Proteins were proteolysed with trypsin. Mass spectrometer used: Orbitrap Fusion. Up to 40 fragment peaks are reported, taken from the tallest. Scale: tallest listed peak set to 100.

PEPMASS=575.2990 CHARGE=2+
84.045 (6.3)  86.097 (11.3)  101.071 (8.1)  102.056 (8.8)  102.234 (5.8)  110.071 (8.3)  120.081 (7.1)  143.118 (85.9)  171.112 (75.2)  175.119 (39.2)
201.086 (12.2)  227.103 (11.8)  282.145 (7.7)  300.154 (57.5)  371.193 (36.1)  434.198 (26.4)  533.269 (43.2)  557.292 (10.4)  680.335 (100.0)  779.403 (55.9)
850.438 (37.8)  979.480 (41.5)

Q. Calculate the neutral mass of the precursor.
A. That works out to 1148.583 Da: (m/z − 1.00728) × 2.

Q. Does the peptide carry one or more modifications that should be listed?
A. No, nothing to report.

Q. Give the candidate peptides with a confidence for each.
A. AVEAVFVSGDR
Confidence in the match: very strong

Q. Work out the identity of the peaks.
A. 84.045 (immonium E-H2O), 102.056 (immonium E), 120.081 (immonium F), 143.118 (a(2)), 171.112 (b(2)), 175.119 (y(1)), 201.086 (internal EA), 282.145 (b(3)-H2O), 300.154 (b(3)), 371.193 (b(4)), 434.198 (y(4)), 533.269 (y(5)), 680.335 (y(6)), 779.403 (y(7)), 850.438 (y(8)), 979.480 (y(9))

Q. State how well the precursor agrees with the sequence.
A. Theory gives m/z 575.2986; the error is then +0.7 ppm.